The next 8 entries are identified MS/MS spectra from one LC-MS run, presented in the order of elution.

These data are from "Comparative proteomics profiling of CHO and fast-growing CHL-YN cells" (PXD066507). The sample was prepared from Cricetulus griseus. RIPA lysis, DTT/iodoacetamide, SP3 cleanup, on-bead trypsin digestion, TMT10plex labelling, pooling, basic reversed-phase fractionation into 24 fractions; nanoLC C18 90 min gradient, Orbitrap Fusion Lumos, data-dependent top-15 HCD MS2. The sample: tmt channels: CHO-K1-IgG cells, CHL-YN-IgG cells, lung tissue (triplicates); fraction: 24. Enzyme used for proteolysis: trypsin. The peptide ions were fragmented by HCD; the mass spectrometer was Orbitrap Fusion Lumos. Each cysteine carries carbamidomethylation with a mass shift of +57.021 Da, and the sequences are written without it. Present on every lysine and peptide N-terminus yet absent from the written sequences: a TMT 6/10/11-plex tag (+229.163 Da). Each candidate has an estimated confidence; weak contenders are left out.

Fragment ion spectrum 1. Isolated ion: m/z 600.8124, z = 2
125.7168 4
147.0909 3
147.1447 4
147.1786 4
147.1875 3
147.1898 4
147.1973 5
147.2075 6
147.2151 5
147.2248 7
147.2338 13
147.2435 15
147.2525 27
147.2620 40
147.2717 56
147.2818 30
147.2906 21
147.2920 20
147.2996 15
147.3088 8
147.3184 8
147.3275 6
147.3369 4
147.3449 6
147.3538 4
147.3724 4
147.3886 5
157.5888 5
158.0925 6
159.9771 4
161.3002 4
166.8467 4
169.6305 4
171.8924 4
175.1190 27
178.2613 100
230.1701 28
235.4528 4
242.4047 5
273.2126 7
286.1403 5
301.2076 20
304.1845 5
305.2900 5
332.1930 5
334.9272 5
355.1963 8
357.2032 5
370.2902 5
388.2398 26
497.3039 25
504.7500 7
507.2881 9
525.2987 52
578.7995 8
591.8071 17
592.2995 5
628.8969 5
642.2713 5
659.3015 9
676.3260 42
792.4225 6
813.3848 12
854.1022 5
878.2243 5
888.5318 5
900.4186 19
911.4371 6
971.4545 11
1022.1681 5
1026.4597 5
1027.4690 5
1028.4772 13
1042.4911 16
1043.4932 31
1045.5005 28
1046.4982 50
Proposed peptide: ASHPSTSER [highly likely]
Mods: only the fixed ones
Chemical formula: C46[13C]4H82N15[15N]O18
Order not shown by the fragments: P4-S5, T6-E8
Marked peaks:
y1-NH3: 158.09
y1: 175.12
cleaved tag: 230.17
a1: 273.21
int(PST): 286.14
b1: 301.21
b5^2: 355.20
b2: 388.24
a3: 497.30
b8-H2O^2: 504.75
b3-H2O: 507.29
b3: 525.30
parent-H2O^2: 591.81
parent-NH3^2: 592.30
y6-NH3: 659.30
y6: 676.33
b6-H2O: 792.42
y7: 813.38
y8: 900.42

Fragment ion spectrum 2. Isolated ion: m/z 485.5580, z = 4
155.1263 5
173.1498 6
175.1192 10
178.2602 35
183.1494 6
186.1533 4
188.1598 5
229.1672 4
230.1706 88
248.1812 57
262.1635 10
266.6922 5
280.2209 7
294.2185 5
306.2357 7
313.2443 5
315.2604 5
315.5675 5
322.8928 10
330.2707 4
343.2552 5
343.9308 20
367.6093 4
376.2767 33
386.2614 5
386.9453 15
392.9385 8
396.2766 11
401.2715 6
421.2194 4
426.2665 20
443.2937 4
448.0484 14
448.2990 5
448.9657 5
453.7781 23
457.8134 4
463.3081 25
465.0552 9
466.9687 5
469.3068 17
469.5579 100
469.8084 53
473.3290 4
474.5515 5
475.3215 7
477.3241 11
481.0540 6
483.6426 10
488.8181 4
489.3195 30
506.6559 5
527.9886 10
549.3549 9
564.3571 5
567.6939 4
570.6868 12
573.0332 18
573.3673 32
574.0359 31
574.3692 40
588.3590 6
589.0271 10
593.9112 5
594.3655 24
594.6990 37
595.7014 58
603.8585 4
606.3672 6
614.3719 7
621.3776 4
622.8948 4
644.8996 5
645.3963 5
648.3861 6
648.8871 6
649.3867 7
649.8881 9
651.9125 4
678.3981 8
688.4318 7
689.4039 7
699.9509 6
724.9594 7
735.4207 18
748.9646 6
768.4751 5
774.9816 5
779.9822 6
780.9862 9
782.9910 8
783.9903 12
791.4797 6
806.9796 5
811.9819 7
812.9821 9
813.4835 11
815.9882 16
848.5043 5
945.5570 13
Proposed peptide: GRPPKPLGGGTSK [almost certain]
Mods: only the fixed ones
Chemical formula: C78[13C]12H154N21[15N]3O22
Order not shown by the fragments: G1-R2
Marked peaks:
cleaved tag: 230.17
b3-NH3^2: 262.16
y1: 376.28
b2-NH3: 426.27
b2: 443.29
y2: 463.31
parent-H2O^4: 481.05
b5-NH3^2: 489.32
y3: 564.36
y4: 621.38
b8-NH3^2: 622.89
y9^2: 651.91
y5: 678.40
b10^2: 688.43
y6: 735.42
y11^2: 748.96
y7: 848.50
y8: 945.56

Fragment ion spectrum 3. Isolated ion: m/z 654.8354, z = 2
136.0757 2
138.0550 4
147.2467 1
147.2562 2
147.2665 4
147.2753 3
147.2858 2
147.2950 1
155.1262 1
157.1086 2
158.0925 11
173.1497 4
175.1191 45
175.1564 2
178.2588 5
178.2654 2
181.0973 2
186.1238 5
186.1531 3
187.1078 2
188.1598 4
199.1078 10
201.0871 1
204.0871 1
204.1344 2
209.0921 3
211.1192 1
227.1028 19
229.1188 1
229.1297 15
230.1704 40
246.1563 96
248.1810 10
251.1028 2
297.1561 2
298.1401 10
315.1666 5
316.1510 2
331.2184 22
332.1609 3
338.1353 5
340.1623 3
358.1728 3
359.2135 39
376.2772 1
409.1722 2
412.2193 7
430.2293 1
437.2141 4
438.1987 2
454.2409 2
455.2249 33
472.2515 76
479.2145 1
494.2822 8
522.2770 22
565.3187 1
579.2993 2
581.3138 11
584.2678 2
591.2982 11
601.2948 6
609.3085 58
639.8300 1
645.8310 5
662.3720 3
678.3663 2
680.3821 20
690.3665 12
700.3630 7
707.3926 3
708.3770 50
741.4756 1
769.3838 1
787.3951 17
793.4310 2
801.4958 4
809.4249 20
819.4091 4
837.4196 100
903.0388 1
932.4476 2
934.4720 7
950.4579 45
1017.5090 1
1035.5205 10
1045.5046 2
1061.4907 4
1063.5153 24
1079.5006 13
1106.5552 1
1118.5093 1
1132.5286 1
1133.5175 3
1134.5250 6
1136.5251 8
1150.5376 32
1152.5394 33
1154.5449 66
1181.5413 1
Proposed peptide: EYSVEPEAR [almost certain]
Mods: only the fixed ones
Chemical formula: C54[13C]4H90N13[15N]O20
Order not shown by the fragments: none
Marked peaks:
immonium Y: 136.08
y1-H2O: 157.11
y1-NH3: 158.09
y1: 175.12
int(SV): 187.11
int(EP-CO): 199.11
int(EA): 201.09
int(EP-H2O): 209.09
int(EP): 227.10
int(VE): 229.12
y2-NH3: 229.13
cleaved tag: 230.17
y2: 246.16
int(YS): 251.10
int(PEA): 298.14
int(SVE): 316.15
a1: 331.22
y3-NH3: 358.17
b1: 359.21
y4-H2O: 454.24
y4-NH3: 455.22
y4: 472.25
int(YSVE): 479.21
a2: 494.28
b2: 522.28
a3: 581.31
y5-NH3: 584.27
b3-H2O: 591.30
y5: 601.29
b3: 609.31
parent-H2O^2: 645.83
a4: 680.38
b4-H2O: 690.37
y6: 700.36
b4: 708.38
y7-H2O: 769.38
y7: 787.40
a5: 809.42
b5-H2O: 819.41
b5: 837.42
y8-H2O: 932.45
b6: 934.47
y8: 950.46
a7: 1035.52
b7-H2O: 1045.50
b7: 1063.52

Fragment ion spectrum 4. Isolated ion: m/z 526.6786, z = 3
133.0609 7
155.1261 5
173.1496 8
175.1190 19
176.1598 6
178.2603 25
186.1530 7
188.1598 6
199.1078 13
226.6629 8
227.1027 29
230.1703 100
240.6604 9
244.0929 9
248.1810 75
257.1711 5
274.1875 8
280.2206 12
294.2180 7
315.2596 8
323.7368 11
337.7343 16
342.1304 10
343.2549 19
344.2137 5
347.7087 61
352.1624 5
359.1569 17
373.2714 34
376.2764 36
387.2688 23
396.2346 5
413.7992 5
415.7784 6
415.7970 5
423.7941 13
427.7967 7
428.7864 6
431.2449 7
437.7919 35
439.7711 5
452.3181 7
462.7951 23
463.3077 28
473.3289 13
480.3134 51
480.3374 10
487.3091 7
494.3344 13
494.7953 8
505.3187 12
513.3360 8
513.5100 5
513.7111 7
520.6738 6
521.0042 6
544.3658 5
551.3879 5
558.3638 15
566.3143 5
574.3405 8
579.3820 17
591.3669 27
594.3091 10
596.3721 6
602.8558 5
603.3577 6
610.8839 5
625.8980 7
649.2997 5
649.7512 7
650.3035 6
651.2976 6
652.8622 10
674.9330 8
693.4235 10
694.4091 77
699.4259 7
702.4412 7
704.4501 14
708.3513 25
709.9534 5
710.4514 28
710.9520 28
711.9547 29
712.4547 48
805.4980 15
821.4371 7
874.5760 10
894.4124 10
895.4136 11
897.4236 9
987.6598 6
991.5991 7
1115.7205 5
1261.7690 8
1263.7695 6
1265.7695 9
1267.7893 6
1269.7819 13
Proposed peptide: KSVTIQSK [almost certain]
Mods: only the fixed ones
Chemical formula: C62[13C]12H131N14[15N]3O19
Source protein: Small ribosomal subunit protein uS9m (Mrps9, G3H5N7)
Taxon: Cricetulus griseus
Order not shown by the fragments: none
Marked peaks:
cleaved tag: 230.17
b1^2: 294.22
b2^2: 337.73
y4-NH3^2: 344.21
y1: 376.28
b3^2: 387.27
b4-H2O^2: 428.79
b4^2: 437.79
y2: 463.31
b5^2: 494.33
parent-H2O^3: 520.67
parent-NH3^3: 521.00
b6^2: 558.36
y3-NH3: 574.34
y3: 591.37
y4: 704.45
y5: 805.50
b4: 874.58
b5: 987.66
y7: 991.60
b6: 1115.72

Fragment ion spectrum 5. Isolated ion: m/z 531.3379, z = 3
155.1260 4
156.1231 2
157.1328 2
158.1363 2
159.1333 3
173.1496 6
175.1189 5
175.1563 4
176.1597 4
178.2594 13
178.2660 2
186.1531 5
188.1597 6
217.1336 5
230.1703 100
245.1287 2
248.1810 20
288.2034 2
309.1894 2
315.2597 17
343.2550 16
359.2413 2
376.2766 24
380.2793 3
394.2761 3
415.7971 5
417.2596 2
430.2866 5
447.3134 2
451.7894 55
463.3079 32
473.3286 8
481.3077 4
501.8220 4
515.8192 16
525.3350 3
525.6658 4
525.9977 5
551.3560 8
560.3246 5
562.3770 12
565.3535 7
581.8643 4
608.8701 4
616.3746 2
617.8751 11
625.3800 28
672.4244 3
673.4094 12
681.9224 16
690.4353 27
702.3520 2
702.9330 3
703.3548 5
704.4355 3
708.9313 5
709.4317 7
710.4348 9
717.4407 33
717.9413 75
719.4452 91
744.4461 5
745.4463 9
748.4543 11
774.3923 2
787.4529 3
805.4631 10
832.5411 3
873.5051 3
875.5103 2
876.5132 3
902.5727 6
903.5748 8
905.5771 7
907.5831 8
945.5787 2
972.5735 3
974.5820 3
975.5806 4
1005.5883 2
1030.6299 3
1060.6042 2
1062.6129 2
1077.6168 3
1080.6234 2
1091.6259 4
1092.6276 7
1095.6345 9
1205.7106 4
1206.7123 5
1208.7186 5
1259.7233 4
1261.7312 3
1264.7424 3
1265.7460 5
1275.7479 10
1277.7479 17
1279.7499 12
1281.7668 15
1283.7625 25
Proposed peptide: ISKDQVSK [almost certain]
Mods: only the fixed ones
Chemical formula: C62[13C]12H129N14[15N]3O20
Order not shown by the fragments: none
Marked peaks:
cleaved tag: 230.17
a1: 315.26
b1: 343.26
y1: 376.28
b3^2: 394.28
b2: 430.29
b4^2: 451.79
y2: 463.31
b5^2: 515.82
parent-H2O^3: 525.34
parent-NH3^3: 525.67
parent-NH3^3 M+1: 526.00
int(SKD): 560.32
y3: 562.38
b6^2: 565.35
y6^2: 581.86
b7^2: 608.87
y7-H2O^2: 616.37
y7^2: 625.38
y4-H2O: 672.42
y4-NH3: 673.41
y4: 690.44
y5-H2O: 787.45
y5: 805.46
b4: 902.57
b5: 1030.63

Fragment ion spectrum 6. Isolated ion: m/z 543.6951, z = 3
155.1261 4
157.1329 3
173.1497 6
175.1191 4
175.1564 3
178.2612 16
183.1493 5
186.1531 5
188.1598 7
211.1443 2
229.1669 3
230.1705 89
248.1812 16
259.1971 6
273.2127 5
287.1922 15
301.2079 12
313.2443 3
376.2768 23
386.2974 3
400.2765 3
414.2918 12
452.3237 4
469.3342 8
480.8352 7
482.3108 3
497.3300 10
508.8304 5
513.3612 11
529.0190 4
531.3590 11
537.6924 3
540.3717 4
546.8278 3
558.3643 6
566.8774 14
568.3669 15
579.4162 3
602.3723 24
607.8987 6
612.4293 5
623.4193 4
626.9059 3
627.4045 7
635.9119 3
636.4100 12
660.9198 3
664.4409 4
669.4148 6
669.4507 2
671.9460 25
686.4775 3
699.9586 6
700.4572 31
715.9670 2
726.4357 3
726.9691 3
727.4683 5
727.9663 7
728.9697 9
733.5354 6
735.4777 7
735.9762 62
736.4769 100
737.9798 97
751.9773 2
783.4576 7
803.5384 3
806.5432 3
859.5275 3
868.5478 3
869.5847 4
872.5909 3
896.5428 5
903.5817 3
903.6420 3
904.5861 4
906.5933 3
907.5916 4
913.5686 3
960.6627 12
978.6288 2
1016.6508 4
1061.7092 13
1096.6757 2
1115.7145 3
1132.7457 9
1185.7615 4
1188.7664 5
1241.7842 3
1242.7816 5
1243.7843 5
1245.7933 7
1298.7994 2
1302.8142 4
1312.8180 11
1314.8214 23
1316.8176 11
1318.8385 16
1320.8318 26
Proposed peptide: GPLATGGIKK [almost certain]
Mods: only the fixed ones
Chemical formula: C66[13C]12H136N15[15N]3O18
Order not shown by the fragments: none
Marked peaks:
cleaved tag: 230.17
a1: 259.20
b1: 287.19
y1: 376.28
y4^2: 452.32
a3: 469.33
y5^2: 480.84
b3: 497.33
y6^2: 531.36
parent-H2O^3: 537.69
a4: 540.37
y7-NH3^2: 558.36
y7^2: 566.88
b4: 568.37
y8^2: 623.42
b9^2: 627.40
b5: 669.41
y9^2: 671.95
b6: 726.44
y2: 733.54
b7: 783.46
a8: 868.55
b8: 896.54
y4: 903.64
y5: 960.66
y6: 1061.71
y7-NH3: 1115.71
y7: 1132.75

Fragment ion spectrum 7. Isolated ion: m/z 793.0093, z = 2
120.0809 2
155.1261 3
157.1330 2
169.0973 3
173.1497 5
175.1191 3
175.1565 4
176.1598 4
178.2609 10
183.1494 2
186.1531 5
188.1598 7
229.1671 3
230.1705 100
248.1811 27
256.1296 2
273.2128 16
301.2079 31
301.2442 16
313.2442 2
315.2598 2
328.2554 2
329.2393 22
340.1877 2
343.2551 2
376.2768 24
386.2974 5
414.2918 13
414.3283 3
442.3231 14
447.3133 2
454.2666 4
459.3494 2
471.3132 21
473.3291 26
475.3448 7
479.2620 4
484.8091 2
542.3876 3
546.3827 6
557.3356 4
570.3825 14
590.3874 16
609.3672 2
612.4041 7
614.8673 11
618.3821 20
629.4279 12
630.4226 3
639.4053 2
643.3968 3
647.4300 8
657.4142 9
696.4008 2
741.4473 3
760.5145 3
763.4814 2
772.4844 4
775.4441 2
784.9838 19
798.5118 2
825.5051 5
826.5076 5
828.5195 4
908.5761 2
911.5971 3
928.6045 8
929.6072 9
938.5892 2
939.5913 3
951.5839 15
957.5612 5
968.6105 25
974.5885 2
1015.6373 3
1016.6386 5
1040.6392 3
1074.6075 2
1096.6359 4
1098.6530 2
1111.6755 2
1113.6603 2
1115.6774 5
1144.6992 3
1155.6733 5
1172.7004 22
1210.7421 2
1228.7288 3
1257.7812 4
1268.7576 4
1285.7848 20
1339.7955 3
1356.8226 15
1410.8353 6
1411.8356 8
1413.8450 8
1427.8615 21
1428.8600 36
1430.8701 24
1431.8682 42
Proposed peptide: VLQSPAITAVK [almost certain]
Mods: only the fixed ones
Chemical formula: C67[13C]8H131N15[15N]2O19
Source protein: Polyribonucleotide nucleotidyltransferase 1, mitochondrial (Pnpt1, A0A8C2LVM9)
Taxon: Cricetulus griseus
Order not shown by the fragments: P5-A6
Marked peaks:
cleaved tag: 230.17
a1: 301.24
b1: 329.24
y1: 376.28
a2: 414.33
b2: 442.32
y2: 475.34
a3: 542.39
y3: 546.38
b3: 570.38
b4-H2O: 639.41
y4: 647.43
b4: 657.41
y5: 760.51
b6: 825.51
y7: 928.60
b7: 938.59
y8: 1015.64

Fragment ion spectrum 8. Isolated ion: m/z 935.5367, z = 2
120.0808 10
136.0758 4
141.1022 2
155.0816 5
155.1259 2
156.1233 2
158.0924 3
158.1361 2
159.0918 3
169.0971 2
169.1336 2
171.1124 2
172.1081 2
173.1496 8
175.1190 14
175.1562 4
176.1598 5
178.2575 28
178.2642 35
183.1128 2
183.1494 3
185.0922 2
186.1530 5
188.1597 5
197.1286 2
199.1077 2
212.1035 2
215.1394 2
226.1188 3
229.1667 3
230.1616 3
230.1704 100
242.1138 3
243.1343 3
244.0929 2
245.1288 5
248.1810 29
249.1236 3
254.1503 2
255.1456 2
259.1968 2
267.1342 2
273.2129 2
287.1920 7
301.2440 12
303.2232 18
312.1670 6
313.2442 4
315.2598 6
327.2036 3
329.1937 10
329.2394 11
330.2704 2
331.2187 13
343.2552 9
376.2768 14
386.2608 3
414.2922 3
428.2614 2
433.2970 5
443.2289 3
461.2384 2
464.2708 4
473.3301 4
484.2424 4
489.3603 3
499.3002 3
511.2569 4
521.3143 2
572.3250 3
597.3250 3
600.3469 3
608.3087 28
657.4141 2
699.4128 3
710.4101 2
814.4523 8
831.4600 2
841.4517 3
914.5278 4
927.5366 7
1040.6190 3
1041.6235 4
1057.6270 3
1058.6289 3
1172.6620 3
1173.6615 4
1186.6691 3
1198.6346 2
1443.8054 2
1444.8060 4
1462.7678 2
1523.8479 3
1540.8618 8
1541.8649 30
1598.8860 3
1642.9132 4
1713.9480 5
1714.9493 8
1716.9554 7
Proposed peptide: TPSGLELLMVTAVPGR [almost certain]
Mods: only the fixed ones
Chemical formula: C80[13C]4H145N20[15N]O24S
Source protein: Glutathione reductase (Gsr, A0A3L7IJ87)
Taxon: Cricetulus griseus
Order not shown by the fragments: P2-G4, L5-E6, P14-G15
Marked peaks:
y1-NH3: 158.09
y1: 175.12
cleaved tag: 230.17
a1: 303.22
y3-NH3: 312.17
y3: 329.19
b1: 331.22
y4: 428.26
y5: 499.30
b4: 572.33
y6: 600.35
y7: 699.41
b6: 814.45
b7: 927.54
b8: 1040.62
b8 M+1: 1041.62